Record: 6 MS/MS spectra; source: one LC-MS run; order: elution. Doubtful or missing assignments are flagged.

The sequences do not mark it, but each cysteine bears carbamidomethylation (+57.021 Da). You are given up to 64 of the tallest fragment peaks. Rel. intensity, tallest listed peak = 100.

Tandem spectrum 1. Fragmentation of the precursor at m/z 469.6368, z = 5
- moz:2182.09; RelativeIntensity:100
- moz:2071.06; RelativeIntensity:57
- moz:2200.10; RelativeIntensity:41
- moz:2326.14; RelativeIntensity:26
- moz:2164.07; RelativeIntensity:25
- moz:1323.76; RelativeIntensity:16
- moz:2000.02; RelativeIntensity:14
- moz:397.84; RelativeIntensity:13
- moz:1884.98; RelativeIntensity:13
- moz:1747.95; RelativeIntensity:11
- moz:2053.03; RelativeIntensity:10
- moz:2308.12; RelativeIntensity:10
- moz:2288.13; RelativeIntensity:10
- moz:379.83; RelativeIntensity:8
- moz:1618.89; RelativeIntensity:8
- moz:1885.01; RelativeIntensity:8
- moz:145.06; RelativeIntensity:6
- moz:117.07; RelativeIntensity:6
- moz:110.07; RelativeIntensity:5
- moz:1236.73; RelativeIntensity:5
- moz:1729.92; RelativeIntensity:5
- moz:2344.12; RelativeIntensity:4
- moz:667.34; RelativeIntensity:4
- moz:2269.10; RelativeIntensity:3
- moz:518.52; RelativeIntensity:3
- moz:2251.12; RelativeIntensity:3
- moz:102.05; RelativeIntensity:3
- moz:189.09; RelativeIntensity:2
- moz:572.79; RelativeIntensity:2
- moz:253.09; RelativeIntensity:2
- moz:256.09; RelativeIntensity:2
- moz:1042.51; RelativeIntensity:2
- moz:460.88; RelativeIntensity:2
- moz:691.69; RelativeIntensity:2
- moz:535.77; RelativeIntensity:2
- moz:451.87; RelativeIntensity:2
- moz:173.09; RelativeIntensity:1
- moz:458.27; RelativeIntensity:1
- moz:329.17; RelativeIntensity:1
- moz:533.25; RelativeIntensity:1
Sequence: GSEADHEGTHSTKRGHAKSRPV
Probability correct: 0.90
Modified residues: none
Chemical formula: C95H154N36O34
Protein match: Fibrinogen alpha chain (FGA, P02671)
Protein positions: 608-629
Fragment annotation: Imm-E 102.05 | Imm-H 110.07 | a2 117.07 | b2 145.06 | ST internal 189.09 | DH internal 253.09 | b3-18 256.09 | y4 458.27 | y18^3+ 667.34 | y11 1236.73 | y12 1323.76 | y15 1618.89 | y16-18 1729.92 | y16 1747.95 | y17 1884.98 | y18 2000.02 | y19-18 2053.03 | y19 2071.06 | y20-18 2182.09 | y20 2200.10 | y21-18 2269.10

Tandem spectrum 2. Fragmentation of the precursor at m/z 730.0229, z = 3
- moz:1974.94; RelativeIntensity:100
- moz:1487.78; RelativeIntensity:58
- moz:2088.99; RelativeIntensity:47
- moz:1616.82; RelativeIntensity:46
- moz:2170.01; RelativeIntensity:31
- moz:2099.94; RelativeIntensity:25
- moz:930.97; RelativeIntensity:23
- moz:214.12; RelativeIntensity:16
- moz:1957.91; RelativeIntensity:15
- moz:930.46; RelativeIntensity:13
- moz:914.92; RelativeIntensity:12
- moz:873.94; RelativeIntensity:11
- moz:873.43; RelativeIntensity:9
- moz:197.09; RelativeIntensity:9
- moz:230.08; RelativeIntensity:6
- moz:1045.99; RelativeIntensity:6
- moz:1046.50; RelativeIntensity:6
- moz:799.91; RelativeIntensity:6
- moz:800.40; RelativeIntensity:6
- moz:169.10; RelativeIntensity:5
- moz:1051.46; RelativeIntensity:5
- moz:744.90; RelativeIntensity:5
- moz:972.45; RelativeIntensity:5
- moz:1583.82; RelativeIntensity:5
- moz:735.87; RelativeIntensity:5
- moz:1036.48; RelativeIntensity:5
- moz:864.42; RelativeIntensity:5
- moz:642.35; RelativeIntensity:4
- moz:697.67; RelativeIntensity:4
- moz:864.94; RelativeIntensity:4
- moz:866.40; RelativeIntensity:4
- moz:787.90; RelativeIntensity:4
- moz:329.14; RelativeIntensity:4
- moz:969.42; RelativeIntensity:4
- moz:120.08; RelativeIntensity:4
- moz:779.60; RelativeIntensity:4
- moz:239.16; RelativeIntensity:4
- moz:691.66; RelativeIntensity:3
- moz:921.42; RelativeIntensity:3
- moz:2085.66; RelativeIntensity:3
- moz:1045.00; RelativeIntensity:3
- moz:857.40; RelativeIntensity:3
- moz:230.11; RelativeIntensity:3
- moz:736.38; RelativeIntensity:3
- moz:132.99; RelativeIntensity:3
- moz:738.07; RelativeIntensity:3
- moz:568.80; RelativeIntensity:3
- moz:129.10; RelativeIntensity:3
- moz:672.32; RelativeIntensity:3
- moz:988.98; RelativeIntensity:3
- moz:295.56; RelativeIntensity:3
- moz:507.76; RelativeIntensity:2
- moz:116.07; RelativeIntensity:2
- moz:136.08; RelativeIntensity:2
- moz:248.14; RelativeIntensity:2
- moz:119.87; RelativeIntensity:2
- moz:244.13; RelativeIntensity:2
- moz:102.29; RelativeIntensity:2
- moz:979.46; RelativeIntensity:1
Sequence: VNDNEEGFFSARGHRPLDK
Probability correct: 0.90
Modified residues: none
Chemical formula: C94H142N30O31
Protein match: Fibrinogen beta chain (FGB, P02675)
Protein positions: 33-51
Fragment annotation: Imm-F 120.08 | y1-18 129.10 | b2-17 197.09 | b2 214.12 | ND internal 230.08 | y2-18 244.13 | b3 329.14 | y11^2+ 642.35 | y14-18^2+ 799.91 | y14-17^2+ 800.40 | y15-18^2+ 864.42 | y15-17^2+ 864.94 | y15^2+ 873.43 | y16^2+ 930.46 | y16^2+ 13C 930.97 | y17-17^2+ 979.46 | y18-17^2+ 1036.48 | y18^2+ 1045.00 | y13 1487.78 | y14 1616.82 | y17-17 1957.91 | y17 1974.94 | y18 2088.99

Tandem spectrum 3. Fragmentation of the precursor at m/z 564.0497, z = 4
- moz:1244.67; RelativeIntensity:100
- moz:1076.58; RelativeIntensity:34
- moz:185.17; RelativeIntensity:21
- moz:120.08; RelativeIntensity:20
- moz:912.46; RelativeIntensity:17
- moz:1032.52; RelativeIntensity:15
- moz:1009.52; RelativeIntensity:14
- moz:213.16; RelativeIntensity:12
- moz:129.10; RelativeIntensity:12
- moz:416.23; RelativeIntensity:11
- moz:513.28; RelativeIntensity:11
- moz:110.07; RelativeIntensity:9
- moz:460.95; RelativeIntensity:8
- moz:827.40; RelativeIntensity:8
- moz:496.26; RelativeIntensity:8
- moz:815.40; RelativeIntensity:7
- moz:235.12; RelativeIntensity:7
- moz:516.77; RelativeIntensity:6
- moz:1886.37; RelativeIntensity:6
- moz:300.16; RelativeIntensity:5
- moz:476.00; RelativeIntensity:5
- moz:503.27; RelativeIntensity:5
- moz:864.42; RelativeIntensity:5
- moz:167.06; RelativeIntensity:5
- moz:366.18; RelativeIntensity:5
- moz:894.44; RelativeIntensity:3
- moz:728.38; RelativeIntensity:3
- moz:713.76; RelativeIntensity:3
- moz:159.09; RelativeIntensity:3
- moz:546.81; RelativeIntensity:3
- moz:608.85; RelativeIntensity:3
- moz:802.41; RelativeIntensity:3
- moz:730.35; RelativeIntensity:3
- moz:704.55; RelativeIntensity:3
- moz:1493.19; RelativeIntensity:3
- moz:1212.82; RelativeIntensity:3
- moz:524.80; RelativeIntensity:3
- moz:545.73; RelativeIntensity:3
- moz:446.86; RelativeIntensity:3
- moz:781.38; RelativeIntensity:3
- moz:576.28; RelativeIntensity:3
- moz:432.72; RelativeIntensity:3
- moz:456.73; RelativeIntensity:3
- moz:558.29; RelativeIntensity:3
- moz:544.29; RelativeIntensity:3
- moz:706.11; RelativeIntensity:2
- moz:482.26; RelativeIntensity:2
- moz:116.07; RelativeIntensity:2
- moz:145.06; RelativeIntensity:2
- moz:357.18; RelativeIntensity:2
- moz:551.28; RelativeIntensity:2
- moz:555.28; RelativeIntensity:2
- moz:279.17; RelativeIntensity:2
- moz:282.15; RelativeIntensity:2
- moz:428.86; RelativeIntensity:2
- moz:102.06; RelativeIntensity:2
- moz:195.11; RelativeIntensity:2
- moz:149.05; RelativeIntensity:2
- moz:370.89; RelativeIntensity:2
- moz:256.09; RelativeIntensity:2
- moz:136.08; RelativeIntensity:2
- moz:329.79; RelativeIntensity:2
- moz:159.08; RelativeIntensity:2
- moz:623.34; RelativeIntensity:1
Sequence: LVSSKPQAHGAPAPPSGSAPHFL
Probability correct: 0.90
Modified residues: none
Chemical formula: C102H157N29O29
Protein match: Pro-adrenomedullin (ADM, P35318)
Protein positions: 163-185
Fragment annotation: Imm-H 110.07 | Imm-F 120.08 | SG internal 145.06 | a2 185.17 | PP internal 195.11 | b2 213.16 | PH internal 235.12 | y2 279.17 | PPS internal 282.15 | y3 416.23 | y9^2+ 456.73 | y10-18^2+ 496.26 | b10^2+ 503.27 | y4 513.28 | y7 728.38 | y8 815.40 | y9-18 894.44 | y9 912.46 | y10 1009.52 | b11 1076.58 | b13 1244.67

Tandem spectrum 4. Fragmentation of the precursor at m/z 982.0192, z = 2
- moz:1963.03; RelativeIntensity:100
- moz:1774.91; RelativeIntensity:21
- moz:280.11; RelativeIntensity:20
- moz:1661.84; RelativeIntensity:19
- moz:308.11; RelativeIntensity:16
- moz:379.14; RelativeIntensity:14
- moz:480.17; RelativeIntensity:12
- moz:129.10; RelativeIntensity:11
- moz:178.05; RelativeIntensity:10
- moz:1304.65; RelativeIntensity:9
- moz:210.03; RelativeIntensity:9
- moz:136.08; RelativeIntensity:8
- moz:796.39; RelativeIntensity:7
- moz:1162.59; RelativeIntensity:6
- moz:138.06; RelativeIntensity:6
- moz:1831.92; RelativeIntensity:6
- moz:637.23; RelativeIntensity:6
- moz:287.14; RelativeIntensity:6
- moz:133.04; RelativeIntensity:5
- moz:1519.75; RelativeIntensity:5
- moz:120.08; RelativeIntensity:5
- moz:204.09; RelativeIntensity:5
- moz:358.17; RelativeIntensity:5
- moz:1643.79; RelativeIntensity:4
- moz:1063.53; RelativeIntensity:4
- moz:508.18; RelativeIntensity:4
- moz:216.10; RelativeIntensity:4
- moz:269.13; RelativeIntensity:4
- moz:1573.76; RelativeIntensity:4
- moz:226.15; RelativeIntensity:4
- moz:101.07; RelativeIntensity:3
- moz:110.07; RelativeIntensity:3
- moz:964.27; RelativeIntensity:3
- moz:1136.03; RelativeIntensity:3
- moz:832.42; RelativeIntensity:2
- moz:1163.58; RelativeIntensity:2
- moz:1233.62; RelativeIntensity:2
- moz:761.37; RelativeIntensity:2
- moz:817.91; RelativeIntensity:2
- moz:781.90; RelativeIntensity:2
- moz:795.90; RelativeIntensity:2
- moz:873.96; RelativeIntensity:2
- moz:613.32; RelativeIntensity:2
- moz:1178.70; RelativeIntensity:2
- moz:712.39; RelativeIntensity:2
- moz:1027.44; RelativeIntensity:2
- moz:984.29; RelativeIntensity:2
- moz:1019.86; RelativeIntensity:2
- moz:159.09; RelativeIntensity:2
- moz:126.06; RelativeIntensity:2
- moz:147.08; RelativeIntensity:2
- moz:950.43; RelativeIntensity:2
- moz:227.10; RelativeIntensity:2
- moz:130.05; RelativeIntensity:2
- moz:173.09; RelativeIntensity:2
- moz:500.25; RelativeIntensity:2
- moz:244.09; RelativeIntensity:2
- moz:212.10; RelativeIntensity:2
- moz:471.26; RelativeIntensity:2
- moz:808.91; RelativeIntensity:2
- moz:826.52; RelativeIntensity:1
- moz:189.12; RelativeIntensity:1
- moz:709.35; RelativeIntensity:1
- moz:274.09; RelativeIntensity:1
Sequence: CFAEEGKKLVAASQAALGL
Probability correct: 0.99
Modified residues: only the fixed ones
Chemical formula: C86H143N23O27S
Protein match: Albumin (ALB, P02768)
Protein positions: 591-609
Fragment annotation: Imm-Q 101.07 | Imm-F 120.08 | a1 133.04 | y2 189.12 | a2 280.11 | ASQ internal 287.14 | b2 308.11 | AASQ internal 358.17 | b3 379.14 | b4 508.18 | b5 637.23 | y8-18 712.39 | b15^2+ 795.90 | b8 950.43 | b9 1063.53 | b10 1162.59 | b11 1233.62 | b12 1304.65 | b14 1519.75 | b15-17 1573.76 | b16-18 1643.79 | b16 1661.84 | b17 1774.91 | b18 1831.92 | precursor 1963.03

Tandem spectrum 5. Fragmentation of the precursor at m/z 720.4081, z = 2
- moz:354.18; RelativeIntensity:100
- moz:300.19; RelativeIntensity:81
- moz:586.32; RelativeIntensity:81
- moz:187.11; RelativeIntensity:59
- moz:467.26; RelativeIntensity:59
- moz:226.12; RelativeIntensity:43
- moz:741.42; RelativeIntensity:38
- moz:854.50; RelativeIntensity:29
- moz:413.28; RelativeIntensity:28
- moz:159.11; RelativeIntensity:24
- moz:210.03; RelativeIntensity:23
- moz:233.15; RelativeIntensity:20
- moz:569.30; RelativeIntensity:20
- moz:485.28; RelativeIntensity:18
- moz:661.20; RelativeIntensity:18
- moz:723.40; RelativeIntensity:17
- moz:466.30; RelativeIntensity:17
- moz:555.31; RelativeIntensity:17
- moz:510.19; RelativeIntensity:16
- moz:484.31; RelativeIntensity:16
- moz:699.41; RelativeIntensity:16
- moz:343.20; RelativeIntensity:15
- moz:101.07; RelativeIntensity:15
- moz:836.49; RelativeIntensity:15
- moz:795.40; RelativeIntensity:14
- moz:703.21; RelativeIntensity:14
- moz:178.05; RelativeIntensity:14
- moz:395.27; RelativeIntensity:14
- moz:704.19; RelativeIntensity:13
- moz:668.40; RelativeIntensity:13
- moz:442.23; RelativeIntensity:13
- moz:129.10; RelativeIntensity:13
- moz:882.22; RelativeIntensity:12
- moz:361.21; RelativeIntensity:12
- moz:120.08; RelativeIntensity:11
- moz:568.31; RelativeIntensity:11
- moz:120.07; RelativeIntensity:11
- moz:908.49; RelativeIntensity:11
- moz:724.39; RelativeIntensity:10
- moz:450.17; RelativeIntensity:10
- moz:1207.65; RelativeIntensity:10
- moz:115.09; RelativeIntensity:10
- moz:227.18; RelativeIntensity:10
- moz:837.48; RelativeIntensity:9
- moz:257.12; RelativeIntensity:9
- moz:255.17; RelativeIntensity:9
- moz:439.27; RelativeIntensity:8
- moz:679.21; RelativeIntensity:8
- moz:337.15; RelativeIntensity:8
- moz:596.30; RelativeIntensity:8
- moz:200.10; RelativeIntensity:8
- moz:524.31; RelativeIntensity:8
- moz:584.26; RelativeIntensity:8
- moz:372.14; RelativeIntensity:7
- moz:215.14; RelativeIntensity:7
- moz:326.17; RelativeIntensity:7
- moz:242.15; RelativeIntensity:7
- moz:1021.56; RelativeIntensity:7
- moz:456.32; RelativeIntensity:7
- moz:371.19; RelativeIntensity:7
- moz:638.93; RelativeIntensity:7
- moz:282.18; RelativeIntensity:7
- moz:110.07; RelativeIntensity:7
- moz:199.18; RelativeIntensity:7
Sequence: SVLLAQELPQQLT
Probability correct: 0.99
Modified residues: none
Chemical formula: C64H110N16O21
Protein match: Complement C1r subcomponent-like protein (C1RL, Q9NZP8)
Protein positions: 41-53
Fragment annotation: Imm-Q 101.07 | y1 120.07 | a2 159.11 | b2 187.11 | LL-28 internal 199.18 | AQ internal 200.10 | y2-18 215.14 | PQ internal 226.12 | LL internal 227.18 | y2 233.15 | QL internal 242.15 | QQ internal 257.12 | b3-18 282.18 | b3 300.19 | y3-18 343.20 | PQQ internal 354.18 | y3 361.21 | QEL internal 371.19 | b4-18 395.27 | b4 413.28 | LAQE internal 442.23 | a5 456.32 | b5-18 466.30 | LPQQ internal 467.26 | b5 484.31 | y5-18 568.31 | y5-17 569.30 | y5 586.32 | y6 699.41 | b7-18 723.40 | b7-17 724.39 | b7 741.42 | b8-18 836.49 | b8-17 837.48 | b8 854.50

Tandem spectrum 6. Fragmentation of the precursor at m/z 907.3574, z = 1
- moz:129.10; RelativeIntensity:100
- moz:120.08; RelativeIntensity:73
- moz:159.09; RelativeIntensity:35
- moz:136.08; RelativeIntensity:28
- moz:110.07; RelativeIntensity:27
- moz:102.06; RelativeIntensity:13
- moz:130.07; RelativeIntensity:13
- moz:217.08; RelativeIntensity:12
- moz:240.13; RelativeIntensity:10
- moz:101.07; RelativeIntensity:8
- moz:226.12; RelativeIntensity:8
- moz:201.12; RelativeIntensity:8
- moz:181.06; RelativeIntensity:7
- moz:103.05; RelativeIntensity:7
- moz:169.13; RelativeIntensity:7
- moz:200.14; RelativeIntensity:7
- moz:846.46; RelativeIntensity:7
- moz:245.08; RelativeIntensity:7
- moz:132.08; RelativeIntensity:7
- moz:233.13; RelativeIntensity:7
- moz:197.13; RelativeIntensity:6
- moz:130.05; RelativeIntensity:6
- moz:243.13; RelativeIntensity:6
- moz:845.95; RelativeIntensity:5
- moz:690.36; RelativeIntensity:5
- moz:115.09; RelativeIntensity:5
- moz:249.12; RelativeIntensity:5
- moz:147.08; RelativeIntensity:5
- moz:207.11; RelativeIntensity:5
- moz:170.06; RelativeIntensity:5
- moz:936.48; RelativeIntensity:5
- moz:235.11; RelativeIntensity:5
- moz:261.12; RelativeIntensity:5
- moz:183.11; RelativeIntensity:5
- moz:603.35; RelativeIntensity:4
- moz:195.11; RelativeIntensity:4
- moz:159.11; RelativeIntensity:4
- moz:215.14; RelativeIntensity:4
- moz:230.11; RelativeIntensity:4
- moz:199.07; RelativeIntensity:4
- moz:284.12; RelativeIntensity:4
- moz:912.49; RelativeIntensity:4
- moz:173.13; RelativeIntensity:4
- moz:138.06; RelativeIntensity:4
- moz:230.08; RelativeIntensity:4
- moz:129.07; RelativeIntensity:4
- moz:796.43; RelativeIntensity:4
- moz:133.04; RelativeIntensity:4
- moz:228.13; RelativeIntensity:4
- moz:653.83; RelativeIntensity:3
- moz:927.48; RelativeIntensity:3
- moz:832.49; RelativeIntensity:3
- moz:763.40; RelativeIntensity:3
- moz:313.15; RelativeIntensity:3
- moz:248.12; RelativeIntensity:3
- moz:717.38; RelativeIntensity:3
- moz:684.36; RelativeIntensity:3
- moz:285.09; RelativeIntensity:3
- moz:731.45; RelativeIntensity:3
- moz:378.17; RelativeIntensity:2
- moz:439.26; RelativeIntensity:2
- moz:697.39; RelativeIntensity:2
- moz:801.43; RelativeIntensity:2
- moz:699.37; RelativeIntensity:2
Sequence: MADGGGGGGTGA
Probability correct: 0.60
Next best: another sequence or form, 0.40
Fragment annotation: y2-18 129.07 | y2 147.08 | y3-18 230.11 | y3 248.12

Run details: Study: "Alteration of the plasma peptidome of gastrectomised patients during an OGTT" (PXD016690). Organism of origin: Homo sapiens. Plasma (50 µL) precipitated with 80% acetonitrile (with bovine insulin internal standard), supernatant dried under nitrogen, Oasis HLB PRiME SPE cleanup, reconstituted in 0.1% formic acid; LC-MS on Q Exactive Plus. Recorded for this sample: material: blood plasma; extract: acetonitrile precipitation and HLB solid-phase extraction (peptides). A protease was not used on the sample before the peptides were measured.